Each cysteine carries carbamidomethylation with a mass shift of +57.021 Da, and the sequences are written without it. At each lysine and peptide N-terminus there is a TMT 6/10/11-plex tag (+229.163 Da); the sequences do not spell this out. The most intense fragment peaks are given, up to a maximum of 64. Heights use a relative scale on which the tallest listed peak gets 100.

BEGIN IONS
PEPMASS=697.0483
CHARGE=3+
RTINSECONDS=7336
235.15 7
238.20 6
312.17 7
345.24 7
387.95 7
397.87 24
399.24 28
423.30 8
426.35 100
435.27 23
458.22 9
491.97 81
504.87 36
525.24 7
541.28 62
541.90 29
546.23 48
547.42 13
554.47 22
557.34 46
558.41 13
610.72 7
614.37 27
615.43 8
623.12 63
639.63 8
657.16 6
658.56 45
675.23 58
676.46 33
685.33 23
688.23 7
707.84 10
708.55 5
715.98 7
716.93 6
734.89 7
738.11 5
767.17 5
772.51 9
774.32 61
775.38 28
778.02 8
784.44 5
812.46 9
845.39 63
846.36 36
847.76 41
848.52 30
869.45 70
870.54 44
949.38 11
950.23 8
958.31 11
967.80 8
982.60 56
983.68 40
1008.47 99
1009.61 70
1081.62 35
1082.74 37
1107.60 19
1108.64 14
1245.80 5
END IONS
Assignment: DIVGPTGLVYAVEFSHR
Estimated confidence: near certain
Cleavages seen: 15 of 16; From protein: rRNA 2'-O-methyltransferase fibrillarin (PAPYR_3237, A0ABQ8UQ75); Taxon: Paratrimastix pyriformis; Measured neutral mass: 2088.123 Da; Order not fixed by the main ion series: P5-T6
Peak annotations: 1008.47 = y8; 491.97 = b8++; 869.45 = b7; 1009.61 = y8 isotope; 623.12 = b10++; 845.39 = y7; 541.28 = b9++; 774.32 = y6; 675.23 = y5; 982.60 = b8; 546.23 = y4; 557.34 = b3; 658.56 = b11++; 870.54 = b7 isotope; 983.68 = b8 isotope; 504.87 = y8++; 846.36 = y7 isotope; 1081.62 = b9; 775.38 = y6 isotope; 399.24 = y3; 614.37 = b4; 435.27 = b7++; 554.47 = y9++; 1107.60 = y9; 1108.64 = y9 isotope; 558.41 = b3 isotope; 547.42 = y4 isotope; 958.31 = b16++; 707.84 = b12++; 812.46 = b6; 458.22 = b2; 772.51 = b13++; 615.43 = b4 isotope; 423.30 = y7++; 345.24 = b1; 312.17 = y2; 610.72 = y10++; 784.44 = a6

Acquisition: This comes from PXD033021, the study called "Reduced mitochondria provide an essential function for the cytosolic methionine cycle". The sample was sourced from Paratrimastix pyriformis. Recorded for this sample: material: cells; tmt channels: differential centrifugation subcellular fractions (LOPIT). Proteins were proteolysed with trypsin. Acquisition details: instrument Orbitrap Fusion, fragmentation CID. Fragment tolerance: 0.5 m/z.